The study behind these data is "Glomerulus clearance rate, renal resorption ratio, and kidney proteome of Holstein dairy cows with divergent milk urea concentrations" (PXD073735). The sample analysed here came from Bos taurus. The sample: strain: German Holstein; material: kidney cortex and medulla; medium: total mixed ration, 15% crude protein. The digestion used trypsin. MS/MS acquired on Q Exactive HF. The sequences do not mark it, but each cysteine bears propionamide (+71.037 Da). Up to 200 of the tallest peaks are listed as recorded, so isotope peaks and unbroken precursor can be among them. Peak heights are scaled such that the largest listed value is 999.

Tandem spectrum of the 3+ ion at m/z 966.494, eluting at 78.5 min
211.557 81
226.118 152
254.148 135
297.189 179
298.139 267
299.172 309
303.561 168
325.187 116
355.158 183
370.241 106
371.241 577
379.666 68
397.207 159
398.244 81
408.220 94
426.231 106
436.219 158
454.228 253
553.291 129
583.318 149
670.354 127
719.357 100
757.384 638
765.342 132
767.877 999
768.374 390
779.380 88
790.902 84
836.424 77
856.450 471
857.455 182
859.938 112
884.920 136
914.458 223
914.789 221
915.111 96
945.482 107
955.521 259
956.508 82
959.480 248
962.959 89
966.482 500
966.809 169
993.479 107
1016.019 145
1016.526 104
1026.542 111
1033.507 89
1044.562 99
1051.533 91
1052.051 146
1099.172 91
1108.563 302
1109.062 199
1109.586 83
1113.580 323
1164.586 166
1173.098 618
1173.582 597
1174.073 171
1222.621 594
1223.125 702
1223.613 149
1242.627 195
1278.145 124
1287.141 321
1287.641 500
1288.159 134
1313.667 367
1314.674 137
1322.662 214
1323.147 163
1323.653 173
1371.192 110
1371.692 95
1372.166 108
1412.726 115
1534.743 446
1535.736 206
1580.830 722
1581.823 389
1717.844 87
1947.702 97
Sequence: VGPAEVENALAEHPAVAESAVVSSPDPVR (confident, 99%)
Formula: C125H201N35O44; Cleavages seen: 21 of 28; Source protein: Acyl-coenzyme A synthetase ACSM1, mitochondrial (ACSM1, Q9BEA2); Organism: Bos taurus; Residues whose order the peaks leave open: V1-G2, N8-A9, E12-H13, P14-A15, P25-D26, P27-R29
What each peak is: [(226.118, "internal GPA"), (254.148, "b3"), (297.189, "a4"), (298.139, "internal PAE"), (299.172, "internal NAL"), (325.187, "b4"), (355.158, "internal GPAE"), (371.241, "y3"), (397.207, "internal PAEV"), (426.231, "a5"), (436.219, "b5-H2O"), (454.228, "b5"), (553.291, "b6"), (583.318, "y5"), (670.354, "y6"), (757.384, "y7"), (790.902, "y16++"), (856.450, "y8"), (857.455, "y8 13C"), (914.458, "y27+++"), (914.789, "y27+++ 13C"), (955.521, "y9"), (959.480, "y19++"), (962.959, "b20-H2O++"), (1016.019, "y20++"), (1016.526, "y20++ 13C"), (1026.542, "y10"), (1051.533, "b11"), (1108.563, "y22++"), (1109.062, "y22++ 13C"), (1113.580, "y11"), (1164.586, "y23-NH3++"), (1173.098, "y23++"), (1222.621, "y24++"), (1223.125, "y24++ 13C"), (1242.627, "y12"), (1278.145, "y25-H2O++"), (1287.141, "y25++"), (1287.641, "y25++ 13C"), (1313.667, "y13"), (1314.674, "y13 13C"), (1322.662, "y26++"), (1371.192, "y27++"), (1371.692, "y27++ 13C"), (1412.726, "y14"), (1580.830, "y16"), (1581.823, "y16 13C")]